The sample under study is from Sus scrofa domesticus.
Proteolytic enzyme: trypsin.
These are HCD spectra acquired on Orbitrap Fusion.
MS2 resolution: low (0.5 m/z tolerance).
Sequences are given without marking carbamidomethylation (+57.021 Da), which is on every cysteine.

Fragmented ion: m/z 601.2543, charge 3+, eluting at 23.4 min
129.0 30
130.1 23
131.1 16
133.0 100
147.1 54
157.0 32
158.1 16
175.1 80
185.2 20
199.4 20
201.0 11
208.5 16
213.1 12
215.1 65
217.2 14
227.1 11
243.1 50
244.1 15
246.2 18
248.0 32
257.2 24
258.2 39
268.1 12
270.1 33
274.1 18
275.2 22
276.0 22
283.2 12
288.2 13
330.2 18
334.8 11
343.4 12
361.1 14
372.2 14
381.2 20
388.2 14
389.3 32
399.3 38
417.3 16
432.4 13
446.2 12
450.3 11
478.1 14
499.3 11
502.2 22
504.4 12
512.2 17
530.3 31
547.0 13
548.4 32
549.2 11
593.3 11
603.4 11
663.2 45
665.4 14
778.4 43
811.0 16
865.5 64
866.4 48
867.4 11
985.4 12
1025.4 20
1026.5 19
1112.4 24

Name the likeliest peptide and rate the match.
LESSLCSCSDDCLQK
Est. probability: 99%

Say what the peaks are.
y(1) (147.1), a(2) (215.1), b(2) (243.1), y(2)-H2O (257.2), y(2)-NH3 (258.2), y(2) (275.2), b(3) (330.2), y(3) (388.2), b(7)²⁺ (389.3), b(4) (417.3), b(5) (530.3), y(4) (548.4), y(5) (663.2), y(6) (778.4), y(7) (865.5), y(8) (1025.4), y(9) (1112.4)

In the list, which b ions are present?
b2, b3, b4, b5 and b7.